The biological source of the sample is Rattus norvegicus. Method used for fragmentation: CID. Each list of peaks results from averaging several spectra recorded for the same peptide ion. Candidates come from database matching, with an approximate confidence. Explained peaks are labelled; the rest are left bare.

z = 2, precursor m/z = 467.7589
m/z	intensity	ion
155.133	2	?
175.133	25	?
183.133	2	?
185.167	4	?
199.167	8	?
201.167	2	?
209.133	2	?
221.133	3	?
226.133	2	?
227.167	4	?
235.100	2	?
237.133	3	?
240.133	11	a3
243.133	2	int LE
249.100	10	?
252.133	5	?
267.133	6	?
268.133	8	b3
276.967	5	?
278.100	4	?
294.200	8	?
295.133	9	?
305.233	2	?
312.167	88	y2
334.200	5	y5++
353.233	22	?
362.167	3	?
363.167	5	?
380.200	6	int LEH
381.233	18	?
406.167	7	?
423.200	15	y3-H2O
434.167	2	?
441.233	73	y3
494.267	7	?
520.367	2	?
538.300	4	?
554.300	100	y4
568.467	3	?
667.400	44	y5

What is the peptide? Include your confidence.
  Q[-17.0265]GVLLEHR | good